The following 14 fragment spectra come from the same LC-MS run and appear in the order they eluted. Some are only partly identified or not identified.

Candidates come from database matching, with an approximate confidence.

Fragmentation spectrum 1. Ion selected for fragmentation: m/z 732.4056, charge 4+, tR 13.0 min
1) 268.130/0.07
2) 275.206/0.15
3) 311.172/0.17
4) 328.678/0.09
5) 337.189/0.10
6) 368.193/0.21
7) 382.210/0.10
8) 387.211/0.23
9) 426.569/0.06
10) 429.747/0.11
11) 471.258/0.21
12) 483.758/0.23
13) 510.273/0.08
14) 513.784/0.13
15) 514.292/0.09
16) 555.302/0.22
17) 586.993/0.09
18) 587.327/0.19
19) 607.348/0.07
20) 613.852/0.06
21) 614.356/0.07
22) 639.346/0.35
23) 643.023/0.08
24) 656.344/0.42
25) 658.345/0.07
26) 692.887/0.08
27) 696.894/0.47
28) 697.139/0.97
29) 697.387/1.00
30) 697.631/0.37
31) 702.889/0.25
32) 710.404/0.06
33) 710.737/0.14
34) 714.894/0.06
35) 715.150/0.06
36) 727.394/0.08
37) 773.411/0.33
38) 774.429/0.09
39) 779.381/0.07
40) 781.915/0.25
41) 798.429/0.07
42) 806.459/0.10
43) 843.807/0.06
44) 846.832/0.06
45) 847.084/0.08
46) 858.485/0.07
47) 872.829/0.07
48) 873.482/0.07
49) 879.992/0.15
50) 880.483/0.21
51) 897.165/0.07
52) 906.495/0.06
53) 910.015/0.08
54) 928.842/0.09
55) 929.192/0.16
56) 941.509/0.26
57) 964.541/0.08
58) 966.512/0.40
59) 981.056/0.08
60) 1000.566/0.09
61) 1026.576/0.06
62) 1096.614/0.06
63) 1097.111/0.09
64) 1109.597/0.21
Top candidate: AAPAAQPKPPAPAPEKPAAAKPAAAPAQAGGR
Conf.: very likely
PTMs: none; Elemental formula: C130H212N40O37; Calculated monoisotopic mass: 2925.5937 Da; Explained intensity: 58%; Backbone bonds with an ion: 12 of 31
Fragment assignments: 311.17 (b4+); 328.68 (y7++); 337.19 (PAPA internal); 368.19 (PAAQ internal); 382.21 (b5+); 483.76 (y11++); 510.27 (b6+); 586.99 (y19+++); 643.02 (y21+++); 656.34 (y7+); 696.89 (y30++++); 697.14 (y30++++ 13C); 697.39 (y30++++ 13C2); 697.63 (y30++++ 13C3); 702.89 (y16++); 710.40 (b23+++); 710.74 (b23+++ 13C); 727.39 (y8+); 798.43 (y9+); 806.46 (y26+++); 872.83 (y28+++); 879.99 (y19++); 906.50 (y20-H2O++); 928.84 (y30+++); 966.51 (y11+); 981.06 (b21++); 1000.57 (b11+); 1096.61 (y24++); 1097.11 (y24++ 13C)

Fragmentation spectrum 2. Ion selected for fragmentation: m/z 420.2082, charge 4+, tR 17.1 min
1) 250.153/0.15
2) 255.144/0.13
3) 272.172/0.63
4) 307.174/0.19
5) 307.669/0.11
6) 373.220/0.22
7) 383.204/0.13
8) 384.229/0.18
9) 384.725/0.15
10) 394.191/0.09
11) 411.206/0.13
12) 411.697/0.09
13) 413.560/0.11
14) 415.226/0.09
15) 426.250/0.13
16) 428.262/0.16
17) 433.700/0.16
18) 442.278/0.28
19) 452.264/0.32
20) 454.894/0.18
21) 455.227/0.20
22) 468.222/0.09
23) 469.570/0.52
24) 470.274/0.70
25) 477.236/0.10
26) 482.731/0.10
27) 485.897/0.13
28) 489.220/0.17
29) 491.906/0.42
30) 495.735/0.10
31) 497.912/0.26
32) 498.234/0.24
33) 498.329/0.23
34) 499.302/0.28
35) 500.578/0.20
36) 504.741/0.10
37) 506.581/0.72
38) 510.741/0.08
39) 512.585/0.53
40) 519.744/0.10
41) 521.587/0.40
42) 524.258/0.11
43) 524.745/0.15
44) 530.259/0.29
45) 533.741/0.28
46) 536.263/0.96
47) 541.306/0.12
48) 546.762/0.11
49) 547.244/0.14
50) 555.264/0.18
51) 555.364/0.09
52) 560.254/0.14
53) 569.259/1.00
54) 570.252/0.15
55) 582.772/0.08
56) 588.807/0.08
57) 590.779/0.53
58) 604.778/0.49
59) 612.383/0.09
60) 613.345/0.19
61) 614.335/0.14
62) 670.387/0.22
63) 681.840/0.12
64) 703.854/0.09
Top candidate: AAEGEKLGLTEAPTPR and a calcium ion in place of two protons (+37.947 Da), position not fixed by the fragments
Conf.: very likely
Fragment assignments: 255.14 (y2-NH3+); 272.17 (y2+); 373.22 (y3+); 452.26 (y4-H2O+); 469.57 (y13+++); 470.27 (y4+); 495.74 (b10-H2O++); 504.74 (b10++); 512.59 (y14+++); 536.26 (y15+++); 541.31 (y5+); 560.25 (b11-H2O++); 569.26 (b11++); 604.78 (b12++); 703.85 (y13++)

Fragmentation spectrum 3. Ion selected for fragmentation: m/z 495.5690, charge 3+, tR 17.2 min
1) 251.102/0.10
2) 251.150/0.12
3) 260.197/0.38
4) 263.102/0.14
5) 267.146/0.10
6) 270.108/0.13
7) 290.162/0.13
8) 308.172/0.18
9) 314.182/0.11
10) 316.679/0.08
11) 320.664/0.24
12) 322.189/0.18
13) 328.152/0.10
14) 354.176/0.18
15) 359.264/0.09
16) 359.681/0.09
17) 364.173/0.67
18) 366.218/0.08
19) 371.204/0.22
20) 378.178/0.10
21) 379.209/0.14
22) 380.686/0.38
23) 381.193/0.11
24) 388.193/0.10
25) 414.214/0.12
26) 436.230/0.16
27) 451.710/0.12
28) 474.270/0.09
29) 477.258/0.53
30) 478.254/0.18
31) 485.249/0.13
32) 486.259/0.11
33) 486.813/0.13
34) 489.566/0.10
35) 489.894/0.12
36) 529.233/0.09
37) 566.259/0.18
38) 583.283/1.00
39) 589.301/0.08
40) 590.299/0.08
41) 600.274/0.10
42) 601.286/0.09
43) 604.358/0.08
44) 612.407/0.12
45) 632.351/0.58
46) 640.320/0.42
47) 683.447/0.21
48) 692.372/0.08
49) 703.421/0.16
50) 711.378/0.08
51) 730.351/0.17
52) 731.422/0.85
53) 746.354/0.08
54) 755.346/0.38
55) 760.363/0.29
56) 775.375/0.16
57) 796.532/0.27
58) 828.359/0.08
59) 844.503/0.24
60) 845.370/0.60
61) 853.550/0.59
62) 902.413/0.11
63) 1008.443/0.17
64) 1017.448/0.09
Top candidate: KGQGPDFDYLHAH
Conf.: near certain
PTMs: none; Elemental formula: C67H93N19O20; Calculated monoisotopic mass: 1483.6844 Da; Explained intensity: 48%; Backbone bonds with an ion: 8 of 12
Fragment assignments: 251.15 (LH internal); 263.10 (DF internal); 270.11 (GPD internal); 314.18 (b3+); 320.66 (y5++); 322.19 (LHA internal); 354.18 (b4-NH3+); 364.17 (y3+); 371.20 (b4+); 378.18 (y6++); 414.21 (YLH internal); 451.71 (y7++); 477.26 (y4+); 485.25 (YLHA internal); 489.57 (parent-H2O+++); 489.89 (parent-NH3+++); 566.26 (b6-NH3+); 583.28 (b6+); 640.32 (y5+); 730.35 (b7+); 755.35 (y6+); 828.36 (b8-NH3+); 845.37 (b8+); 902.41 (y7+); 1008.44 (b9+); 1017.45 (y8+)

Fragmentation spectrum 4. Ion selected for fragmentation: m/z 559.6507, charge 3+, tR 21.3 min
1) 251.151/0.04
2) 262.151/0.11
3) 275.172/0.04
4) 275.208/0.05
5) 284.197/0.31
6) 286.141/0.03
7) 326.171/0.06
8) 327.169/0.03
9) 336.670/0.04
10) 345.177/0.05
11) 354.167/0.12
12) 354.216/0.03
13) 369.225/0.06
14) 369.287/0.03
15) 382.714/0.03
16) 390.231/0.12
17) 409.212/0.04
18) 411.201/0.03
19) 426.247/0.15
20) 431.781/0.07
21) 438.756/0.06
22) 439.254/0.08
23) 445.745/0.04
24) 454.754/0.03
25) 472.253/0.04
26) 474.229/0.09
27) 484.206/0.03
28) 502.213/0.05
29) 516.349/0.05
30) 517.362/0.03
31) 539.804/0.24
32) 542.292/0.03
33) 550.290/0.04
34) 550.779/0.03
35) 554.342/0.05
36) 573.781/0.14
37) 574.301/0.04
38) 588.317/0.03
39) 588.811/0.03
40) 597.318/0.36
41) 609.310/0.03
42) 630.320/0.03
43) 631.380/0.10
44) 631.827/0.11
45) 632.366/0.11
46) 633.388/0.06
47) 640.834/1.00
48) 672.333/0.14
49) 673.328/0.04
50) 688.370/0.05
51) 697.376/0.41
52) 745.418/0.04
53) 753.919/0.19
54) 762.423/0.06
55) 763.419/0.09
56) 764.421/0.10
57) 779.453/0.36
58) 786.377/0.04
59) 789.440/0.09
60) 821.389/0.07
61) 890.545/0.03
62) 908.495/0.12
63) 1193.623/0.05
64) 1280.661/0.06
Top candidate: VALLSN[Deamidated]GIEPQKGPPR
Conf.: near certain
PTMs: deamidation on N6; Elemental formula: C74H125N21O23; Calculated monoisotopic mass: 1675.9257 Da; Explained intensity: 63%; Backbone bonds with an ion: 11 of 15
Fragment assignments: 284.20 (b3+); 286.14 (N[Deamidated]GI internal); 354.22 (PQK internal); 369.23 (y3+); 390.23 (y7++); 426.25 (y4+); 445.75 (y8-H2O++); 454.75 (y8++); 539.80 (y10++); 554.34 (y5+); 588.32 (y11-H2O++); 597.32 (y11++); 631.83 (y12-H2O++); 640.83 (y12++); 688.37 (y13-H2O++); 697.38 (y13++); 753.92 (y14++); 762.42 (y7-NH3+); 779.45 (y7+); 789.44 (y15++); 908.50 (y8+); 1193.62 (y11+); 1280.66 (y12+)

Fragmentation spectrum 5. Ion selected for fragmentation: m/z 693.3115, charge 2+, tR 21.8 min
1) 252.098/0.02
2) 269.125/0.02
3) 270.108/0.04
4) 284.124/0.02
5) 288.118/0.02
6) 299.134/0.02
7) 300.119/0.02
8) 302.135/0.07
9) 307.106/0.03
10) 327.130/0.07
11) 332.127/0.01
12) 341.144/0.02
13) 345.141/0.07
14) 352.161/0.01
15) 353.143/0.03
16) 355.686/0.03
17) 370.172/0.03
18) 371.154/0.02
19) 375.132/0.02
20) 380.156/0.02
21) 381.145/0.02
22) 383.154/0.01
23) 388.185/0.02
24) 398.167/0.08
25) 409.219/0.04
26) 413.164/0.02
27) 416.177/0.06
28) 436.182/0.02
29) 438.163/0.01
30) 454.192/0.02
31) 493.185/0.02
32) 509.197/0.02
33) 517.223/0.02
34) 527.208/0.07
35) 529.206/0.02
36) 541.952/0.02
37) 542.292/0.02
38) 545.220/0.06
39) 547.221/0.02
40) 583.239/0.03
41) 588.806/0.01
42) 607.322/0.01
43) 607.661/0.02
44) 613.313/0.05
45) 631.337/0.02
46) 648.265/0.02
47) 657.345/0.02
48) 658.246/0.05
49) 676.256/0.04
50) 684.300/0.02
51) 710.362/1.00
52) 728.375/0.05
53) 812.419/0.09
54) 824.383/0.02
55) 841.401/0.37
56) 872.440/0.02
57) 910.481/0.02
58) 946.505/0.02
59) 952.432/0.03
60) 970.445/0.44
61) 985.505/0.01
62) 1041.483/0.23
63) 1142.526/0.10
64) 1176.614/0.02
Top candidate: GGETAEMPGFYAR
Conf.: near certain
PTMs: none; Elemental formula: C60H88N16O20S; Calculated monoisotopic mass: 1384.6082 Da; Explained intensity: 79%; Backbone bonds with an ion: 7 of 12
Fragment assignments: 270.11 (GET-H2O internal); 284.12 (ETA-H2O internal); 288.12 (GET internal); 302.14 (ETA internal); 327.13 (b4-H2O+); 332.13 (AEM internal); 345.14 (b4+); 355.69 (y6++); 388.19 (a5+); 398.17 (b5-H2O+); 409.22 (y3+); 416.18 (b5+); 517.22 (a6+); 527.21 (b6-H2O+); 545.22 (b6+); 613.31 (y5+); 648.27 (a7+); 658.25 (b7-H2O+); 676.26 (b7+); 684.30 (parent-H2O++); 710.36 (y6+); 824.38 (y7-NH3+); 841.40 (y7+); 952.43 (y8-H2O+); 970.45 (y8+); 1041.48 (y9+); 1142.53 (y10+)

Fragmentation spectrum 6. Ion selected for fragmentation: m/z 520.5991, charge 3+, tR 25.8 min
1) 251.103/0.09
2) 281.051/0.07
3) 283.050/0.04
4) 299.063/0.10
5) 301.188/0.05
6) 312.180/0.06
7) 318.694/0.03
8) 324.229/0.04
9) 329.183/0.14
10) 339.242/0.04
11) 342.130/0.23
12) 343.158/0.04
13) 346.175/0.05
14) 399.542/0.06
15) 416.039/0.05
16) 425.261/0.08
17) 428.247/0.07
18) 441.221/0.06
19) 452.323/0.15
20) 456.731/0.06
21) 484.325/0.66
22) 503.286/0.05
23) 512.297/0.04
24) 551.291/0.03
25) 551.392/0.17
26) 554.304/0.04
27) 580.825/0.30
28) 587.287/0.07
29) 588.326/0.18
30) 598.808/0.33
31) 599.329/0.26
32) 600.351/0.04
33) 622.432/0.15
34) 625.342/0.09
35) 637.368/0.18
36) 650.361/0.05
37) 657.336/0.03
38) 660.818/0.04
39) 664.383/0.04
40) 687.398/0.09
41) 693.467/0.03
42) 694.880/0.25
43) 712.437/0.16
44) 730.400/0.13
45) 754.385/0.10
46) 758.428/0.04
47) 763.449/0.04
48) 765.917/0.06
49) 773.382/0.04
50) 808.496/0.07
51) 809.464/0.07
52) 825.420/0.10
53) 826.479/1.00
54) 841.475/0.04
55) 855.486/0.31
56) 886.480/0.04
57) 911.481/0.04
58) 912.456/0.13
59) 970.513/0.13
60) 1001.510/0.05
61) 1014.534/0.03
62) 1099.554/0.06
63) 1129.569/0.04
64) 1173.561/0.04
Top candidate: YSLPEDPAVYLHR
Conf.: near certain
PTMs: none; Elemental formula: C72H106N18O21; Calculated monoisotopic mass: 1558.7780 Da; Explained intensity: 24%; Backbone bonds with an ion: 10 of 12
Fragment assignments: 251.10 (b2+); 312.18 (y2+); 342.13 (PED internal); 346.18 (b3-H2O+); 399.54 (y10+++); 425.26 (y3+); 428.25 (y7++); 588.33 (y4+); 598.81 (y10++); 687.40 (y5+); 758.43 (y6+); 855.49 (y7+); 970.51 (y8+); 1099.55 (y9+)

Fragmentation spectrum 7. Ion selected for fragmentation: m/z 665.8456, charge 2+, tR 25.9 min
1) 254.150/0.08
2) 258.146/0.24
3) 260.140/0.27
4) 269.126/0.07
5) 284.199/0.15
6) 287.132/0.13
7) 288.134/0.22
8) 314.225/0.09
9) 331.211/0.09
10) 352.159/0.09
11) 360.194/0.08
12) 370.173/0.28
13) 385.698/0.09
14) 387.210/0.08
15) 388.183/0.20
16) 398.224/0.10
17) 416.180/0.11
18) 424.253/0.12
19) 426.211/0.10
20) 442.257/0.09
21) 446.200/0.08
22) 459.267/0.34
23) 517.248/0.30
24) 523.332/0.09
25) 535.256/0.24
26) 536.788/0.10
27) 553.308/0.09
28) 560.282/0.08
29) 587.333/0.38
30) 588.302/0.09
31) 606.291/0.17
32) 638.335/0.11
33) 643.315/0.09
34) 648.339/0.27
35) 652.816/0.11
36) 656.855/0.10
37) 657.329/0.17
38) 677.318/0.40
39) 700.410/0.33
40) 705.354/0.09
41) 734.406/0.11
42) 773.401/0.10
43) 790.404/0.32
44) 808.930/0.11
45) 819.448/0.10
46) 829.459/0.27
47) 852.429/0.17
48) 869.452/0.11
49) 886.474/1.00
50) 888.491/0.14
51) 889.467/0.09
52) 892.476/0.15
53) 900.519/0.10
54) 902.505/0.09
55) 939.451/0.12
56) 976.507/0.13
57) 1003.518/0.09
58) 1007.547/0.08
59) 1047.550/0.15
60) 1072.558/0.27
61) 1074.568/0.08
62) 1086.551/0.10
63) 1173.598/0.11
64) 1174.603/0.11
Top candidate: GVTWGELQGAVGR picked at isotope +1
Conf.: very likely
PTMs: none; Elemental formula: C58H92N18O18; Calculated monoisotopic mass: 1328.6837 Da; Explained intensity: 33%; Backbone bonds with an ion: 8 of 12
Fragment assignments: 258.15 (b3+); 331.21 (y3+); 426.21 (b4-H2O+); 459.27 (y5+); 536.79 (y10++); 587.33 (y6+); 700.41 (y7+); 829.46 (y8+); 869.45 (y9-NH3+); 886.47 (y9+); 1072.56 (y10+); 1173.60 (y11+); 1174.60 (y11+ 13C)

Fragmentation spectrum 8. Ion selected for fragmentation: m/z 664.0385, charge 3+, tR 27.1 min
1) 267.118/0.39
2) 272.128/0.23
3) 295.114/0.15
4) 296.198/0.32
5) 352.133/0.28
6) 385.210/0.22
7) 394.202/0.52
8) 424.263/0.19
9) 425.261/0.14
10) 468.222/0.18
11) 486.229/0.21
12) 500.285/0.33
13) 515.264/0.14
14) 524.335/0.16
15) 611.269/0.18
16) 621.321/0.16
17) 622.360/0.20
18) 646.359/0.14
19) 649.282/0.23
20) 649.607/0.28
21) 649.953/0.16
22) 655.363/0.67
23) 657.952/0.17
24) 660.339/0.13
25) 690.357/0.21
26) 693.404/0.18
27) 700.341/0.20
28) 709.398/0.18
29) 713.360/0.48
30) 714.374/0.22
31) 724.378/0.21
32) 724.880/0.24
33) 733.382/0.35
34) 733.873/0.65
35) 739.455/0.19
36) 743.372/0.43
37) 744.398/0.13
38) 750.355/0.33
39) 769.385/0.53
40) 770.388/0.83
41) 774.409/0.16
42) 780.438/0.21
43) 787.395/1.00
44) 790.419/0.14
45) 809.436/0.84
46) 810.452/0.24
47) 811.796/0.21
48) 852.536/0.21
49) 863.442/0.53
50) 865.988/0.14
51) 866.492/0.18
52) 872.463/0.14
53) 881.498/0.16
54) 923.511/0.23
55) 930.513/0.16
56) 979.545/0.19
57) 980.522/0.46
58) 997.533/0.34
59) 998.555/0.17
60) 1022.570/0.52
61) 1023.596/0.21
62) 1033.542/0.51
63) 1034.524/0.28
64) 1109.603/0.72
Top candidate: RGAETPTPLVSPKPADLAGL
Conf.: very likely
PTMs: none; Elemental formula: C88H148N24O28; Calculated monoisotopic mass: 1989.0895 Da; Explained intensity: 19%; Backbone bonds with an ion: 7 of 19
Fragment assignments: 515.26 (b5+); 713.36 (b7+); 780.44 (y16-NH3++); 809.44 (b16++); 865.99 (b17++); 866.49 (b17++ 13C); 881.50 (y9+); 923.51 (b9+); 1022.57 (b10+); 1109.60 (b11+)

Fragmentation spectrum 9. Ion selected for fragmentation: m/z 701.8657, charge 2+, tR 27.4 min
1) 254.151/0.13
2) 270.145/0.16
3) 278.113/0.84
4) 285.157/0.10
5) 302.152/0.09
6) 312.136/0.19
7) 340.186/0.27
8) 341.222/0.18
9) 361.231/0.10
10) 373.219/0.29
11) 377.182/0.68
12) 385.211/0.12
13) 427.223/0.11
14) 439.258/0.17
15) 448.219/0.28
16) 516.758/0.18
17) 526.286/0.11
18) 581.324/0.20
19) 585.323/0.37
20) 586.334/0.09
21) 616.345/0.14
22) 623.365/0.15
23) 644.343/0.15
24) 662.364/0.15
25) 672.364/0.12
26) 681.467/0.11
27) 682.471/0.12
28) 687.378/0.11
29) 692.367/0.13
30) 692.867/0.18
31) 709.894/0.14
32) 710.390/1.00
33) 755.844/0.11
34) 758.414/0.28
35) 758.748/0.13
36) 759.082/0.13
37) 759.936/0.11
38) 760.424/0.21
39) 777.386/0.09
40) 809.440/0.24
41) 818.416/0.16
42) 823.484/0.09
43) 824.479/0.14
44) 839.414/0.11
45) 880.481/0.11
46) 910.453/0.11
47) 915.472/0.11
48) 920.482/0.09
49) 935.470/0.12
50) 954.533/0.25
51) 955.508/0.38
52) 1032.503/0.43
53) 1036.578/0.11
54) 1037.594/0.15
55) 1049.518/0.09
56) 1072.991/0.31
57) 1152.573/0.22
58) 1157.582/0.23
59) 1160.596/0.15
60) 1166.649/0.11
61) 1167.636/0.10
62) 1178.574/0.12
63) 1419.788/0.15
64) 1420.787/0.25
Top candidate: YNVAPVSSPIEVQ
Conf.: near certain
PTMs: none; Elemental formula: C63H99N15O21; Calculated monoisotopic mass: 1401.7140 Da; Explained intensity: 32%; Backbone bonds with an ion: 7 of 12
Fragment assignments: 278.11 (b2+); 285.16 (NVA internal); 340.19 (PIE internal); 377.18 (b3+); 385.21 (SSPI internal); 439.26 (PIEV internal); 448.22 (b4+); 585.32 (y5+); 616.35 (a6+); 644.34 (b6+); 672.36 (y6+); 692.87 (parent-H2O++); 955.51 (y9+); 1157.58 (b11+)

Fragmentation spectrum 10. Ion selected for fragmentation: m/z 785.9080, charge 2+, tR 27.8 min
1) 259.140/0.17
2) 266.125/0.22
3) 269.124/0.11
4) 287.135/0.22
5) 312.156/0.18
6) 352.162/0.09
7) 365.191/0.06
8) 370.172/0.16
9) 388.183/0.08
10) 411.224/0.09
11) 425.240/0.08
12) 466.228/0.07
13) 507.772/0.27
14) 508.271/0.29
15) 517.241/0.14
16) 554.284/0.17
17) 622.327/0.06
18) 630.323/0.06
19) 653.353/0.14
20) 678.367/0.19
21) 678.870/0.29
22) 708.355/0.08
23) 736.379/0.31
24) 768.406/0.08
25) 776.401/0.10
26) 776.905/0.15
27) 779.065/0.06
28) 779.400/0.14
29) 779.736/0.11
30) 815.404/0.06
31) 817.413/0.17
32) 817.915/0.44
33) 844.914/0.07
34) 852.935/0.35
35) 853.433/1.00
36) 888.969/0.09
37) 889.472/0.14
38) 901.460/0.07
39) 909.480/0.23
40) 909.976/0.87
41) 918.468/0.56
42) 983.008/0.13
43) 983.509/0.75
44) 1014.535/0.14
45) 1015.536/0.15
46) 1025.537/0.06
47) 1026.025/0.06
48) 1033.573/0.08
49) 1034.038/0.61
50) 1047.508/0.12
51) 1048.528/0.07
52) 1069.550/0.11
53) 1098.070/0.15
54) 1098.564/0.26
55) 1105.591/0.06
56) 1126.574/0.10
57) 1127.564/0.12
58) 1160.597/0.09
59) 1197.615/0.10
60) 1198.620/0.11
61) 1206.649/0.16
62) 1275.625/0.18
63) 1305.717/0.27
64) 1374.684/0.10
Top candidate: VPVDLEPLGNDQFK
Conf.: very likely
PTMs: none; Elemental formula: C71H111N17O23; Calculated monoisotopic mass: 1569.8039 Da; Explained intensity: 14%; Backbone bonds with an ion: 6 of 13
Fragment assignments: 411.22 (b4+); 653.35 (b6+); 736.38 (y13++); 776.91 (parent-H2O++); 918.47 (y8+); 1047.51 (y9+); 1160.60 (y10+); 1275.63 (y11+); 1374.68 (y12+)

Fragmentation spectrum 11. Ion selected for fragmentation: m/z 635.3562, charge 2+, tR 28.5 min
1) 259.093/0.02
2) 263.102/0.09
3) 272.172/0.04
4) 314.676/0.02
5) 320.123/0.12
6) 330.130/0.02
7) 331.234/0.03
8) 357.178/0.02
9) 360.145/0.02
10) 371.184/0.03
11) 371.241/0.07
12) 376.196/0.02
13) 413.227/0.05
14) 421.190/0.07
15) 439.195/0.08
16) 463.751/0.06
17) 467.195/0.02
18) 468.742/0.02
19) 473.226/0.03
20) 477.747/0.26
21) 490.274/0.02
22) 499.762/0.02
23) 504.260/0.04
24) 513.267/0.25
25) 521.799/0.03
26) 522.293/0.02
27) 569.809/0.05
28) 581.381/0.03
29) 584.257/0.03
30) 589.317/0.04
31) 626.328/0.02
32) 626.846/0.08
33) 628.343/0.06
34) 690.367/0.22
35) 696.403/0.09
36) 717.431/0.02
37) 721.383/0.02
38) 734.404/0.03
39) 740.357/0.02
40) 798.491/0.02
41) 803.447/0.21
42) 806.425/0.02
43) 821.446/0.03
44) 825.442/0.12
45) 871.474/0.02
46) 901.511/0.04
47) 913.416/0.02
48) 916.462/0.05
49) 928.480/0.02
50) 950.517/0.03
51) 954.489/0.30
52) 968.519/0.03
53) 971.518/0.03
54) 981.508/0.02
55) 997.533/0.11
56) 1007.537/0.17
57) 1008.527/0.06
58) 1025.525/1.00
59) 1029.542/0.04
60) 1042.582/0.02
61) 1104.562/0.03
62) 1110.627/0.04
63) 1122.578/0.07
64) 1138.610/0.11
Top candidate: TLRPLDEEAIL
Conf.: near certain
PTMs: none; Elemental formula: C56H96N14O19; Calculated monoisotopic mass: 1268.6976 Da; Explained intensity: 56%; Backbone bonds with an ion: 7 of 10
Fragment assignments: 259.09 (EE internal); 330.13 (EEA internal); 371.24 (b3+); 413.23 (b7++); 468.74 (b8-H2O++); 477.75 (b8++); 504.26 (b9-H2O++); 513.27 (b9++); 569.81 (b10++); 581.38 (b5+); 584.26 (PLDEE internal); 626.85 (parent-NH3++); 696.40 (b6+); 825.44 (b7+); 954.49 (b8+); 997.53 (a9+); 1025.53 (b9+); 1138.61 (b10+)

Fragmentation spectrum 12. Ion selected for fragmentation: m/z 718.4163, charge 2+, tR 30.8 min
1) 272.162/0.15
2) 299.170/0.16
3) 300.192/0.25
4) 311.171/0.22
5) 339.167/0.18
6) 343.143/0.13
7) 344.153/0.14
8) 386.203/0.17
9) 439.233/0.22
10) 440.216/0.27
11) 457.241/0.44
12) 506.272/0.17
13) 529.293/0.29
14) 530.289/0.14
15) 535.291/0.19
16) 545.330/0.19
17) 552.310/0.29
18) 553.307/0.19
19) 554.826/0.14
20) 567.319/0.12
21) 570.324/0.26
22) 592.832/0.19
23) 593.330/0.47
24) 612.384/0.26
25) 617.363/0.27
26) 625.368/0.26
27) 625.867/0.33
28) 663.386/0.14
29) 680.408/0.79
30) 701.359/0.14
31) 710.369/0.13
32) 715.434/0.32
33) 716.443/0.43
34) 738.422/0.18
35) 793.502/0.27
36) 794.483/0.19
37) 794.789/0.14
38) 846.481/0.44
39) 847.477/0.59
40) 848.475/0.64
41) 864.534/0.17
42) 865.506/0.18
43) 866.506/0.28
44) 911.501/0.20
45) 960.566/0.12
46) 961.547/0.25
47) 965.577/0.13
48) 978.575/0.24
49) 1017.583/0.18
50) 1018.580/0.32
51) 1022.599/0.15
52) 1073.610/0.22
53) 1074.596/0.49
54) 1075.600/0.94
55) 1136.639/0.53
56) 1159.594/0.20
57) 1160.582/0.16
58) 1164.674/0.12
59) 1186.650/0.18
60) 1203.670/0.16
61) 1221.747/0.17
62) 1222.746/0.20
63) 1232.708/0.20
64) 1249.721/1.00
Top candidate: SALNALKGPLGNLPA
Conf.: near certain
PTMs: none; Elemental formula: C64H110N18O19; Calculated monoisotopic mass: 1434.8195 Da; Explained intensity: 36%; Backbone bonds with an ion: 9 of 14
Fragment assignments: 272.16 (b3+); 299.17 (ALN internal); 300.19 (y3+); 386.20 (b4+); 439.23 (b5-H2O+); 440.22 (b5-NH3+); 457.24 (b5+); 552.31 (b6-H2O+); 567.32 (y6-NH3+); 570.32 (b6+); 625.37 (b13++); 625.87 (b13++ 13C); 680.41 (b7-H2O+); 738.42 (y8+); 866.51 (y9+); 965.58 (b10+); 1022.60 (b11+); 1136.64 (b12+); 1164.67 (y12+); 1232.71 (b13-NH3+); 1249.72 (b13+)

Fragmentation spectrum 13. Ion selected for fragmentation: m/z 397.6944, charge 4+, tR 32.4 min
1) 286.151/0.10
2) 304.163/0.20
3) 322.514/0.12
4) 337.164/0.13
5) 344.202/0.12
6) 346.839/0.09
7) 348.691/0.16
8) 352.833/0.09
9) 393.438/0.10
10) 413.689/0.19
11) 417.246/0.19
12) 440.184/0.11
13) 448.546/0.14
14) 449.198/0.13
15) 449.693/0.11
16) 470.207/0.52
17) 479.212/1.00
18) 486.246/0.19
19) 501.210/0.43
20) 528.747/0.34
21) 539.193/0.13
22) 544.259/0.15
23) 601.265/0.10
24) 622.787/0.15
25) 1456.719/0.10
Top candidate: unknown

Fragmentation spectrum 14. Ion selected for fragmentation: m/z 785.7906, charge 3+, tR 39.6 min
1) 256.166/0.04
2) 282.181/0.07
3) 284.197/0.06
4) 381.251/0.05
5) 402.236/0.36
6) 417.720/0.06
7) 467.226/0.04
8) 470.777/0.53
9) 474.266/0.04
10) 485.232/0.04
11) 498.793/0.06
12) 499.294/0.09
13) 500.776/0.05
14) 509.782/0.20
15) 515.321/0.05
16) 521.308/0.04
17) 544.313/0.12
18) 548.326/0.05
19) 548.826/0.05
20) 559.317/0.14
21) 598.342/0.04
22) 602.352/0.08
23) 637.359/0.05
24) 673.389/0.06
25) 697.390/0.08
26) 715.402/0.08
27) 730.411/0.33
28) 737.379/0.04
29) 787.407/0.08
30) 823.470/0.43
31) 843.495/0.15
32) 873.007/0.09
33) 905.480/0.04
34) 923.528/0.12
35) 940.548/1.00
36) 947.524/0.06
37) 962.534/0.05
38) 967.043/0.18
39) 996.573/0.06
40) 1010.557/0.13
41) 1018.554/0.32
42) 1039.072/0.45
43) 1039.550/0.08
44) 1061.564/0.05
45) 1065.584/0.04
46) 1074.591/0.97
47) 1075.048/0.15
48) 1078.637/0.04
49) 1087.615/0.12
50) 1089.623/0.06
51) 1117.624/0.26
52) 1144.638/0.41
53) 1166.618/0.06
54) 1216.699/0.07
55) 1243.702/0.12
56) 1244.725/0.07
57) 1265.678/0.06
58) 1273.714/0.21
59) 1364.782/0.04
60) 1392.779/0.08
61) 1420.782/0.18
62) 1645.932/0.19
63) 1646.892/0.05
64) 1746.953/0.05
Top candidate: VLAGTSTVPIAVVGFPLGASLPSAK picked at isotope +3
Conf.: very likely
PTMs: none; Elemental formula: C109H182N26O31; Calculated monoisotopic mass: 2351.3464 Da; Explained intensity: 39%; Backbone bonds with an ion: 11 of 24
Fragment assignments: 256.17 (VVG internal); 282.18 (PIA internal); 284.20 (b3+); 381.25 (VPIA internal); 402.24 (y4+); 470.78 (y10++); 515.32 (y5+); 544.31 (y11++); 602.35 (y6+); 673.39 (y7+); 730.41 (y8+); 843.50 (y9+); 923.53 (y10-NH3+); 940.55 (y10+); 1087.62 (y11+); 1144.64 (y12+); 1243.70 (y13+)

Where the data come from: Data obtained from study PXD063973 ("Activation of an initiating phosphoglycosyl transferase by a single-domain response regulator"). Sample species: Myxococcus xanthus DK 1622. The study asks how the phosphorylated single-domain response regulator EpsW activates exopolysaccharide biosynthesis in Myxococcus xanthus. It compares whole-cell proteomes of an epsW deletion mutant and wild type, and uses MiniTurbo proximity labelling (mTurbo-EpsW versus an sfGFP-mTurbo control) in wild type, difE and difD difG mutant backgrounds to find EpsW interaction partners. Cells grown exponentially in 1% CTT broth; whole-cell SLS lysis, trypsin digest and DIA, or biotin labelling, streptavidin pull-down and on-bead digest with DDA; nanoLC C18, Orbitrap Exploris 480, HCD. Recorded for this sample: strain: DK1622 background; material: cells. The enzyme used for digestion was trypsin. Setup: Orbitrap Exploris 480, HCD.